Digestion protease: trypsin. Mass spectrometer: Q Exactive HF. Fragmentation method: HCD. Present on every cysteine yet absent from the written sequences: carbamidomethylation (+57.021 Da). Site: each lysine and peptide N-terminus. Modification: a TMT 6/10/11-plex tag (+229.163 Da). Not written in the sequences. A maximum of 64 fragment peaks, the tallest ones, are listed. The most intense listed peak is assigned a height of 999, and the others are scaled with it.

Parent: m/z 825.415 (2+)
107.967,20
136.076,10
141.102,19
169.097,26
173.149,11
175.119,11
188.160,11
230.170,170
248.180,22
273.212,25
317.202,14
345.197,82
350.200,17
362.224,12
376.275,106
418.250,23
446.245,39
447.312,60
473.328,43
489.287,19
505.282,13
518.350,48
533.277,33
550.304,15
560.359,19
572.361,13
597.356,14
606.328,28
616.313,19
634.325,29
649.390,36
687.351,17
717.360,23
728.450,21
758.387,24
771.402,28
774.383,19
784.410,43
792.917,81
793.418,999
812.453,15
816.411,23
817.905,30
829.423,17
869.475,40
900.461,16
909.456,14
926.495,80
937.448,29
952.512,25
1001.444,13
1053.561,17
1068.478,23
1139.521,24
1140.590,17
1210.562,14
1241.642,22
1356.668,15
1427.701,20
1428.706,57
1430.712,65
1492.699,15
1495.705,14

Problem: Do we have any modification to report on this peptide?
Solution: Yes, list oxidation on M5.

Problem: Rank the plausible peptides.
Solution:
1. DTSTM[Oxidation]GYMAAK (99%)

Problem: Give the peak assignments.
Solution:
- 136.08: imm Y
- 230.17: intact tag
- 317.20: a1
- 345.20: b1
- 376.28: y1
- 418.25: a2
- 446.25: b2
- 447.31: y2
- 505.28: a3
- 518.35: y3
- 533.28: b3
- 606.33: a4
- 616.31: b4-H2O
- 634.33: b4
- 649.39: y4
- 717.36: b5-CH4SO
- 774.38: b6-CH4SO
- 793.42: precursor-CH4SO^2
- 812.45: y5
- 816.41: precursor-H2O^2
- 869.48: y6
- 937.45: b7-CH4SO
- 952.51: y7-CH4SO
- 1001.44: b7
- 1053.56: y8-CH4SO
- 1139.52: b9-CH4SO
- 1140.59: y9-CH4SO
- 1210.56: b10-CH4SO
- 1241.64: y10-CH4SO

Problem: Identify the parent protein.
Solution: Heat shock protein 83 (I6LKT2), residues 608 to 618 (not unique: other genes encoding it, 1).

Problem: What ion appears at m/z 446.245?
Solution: The signal at m/z 446.245 corresponds to b2, namely the first 2 residues (DT), charge 1+.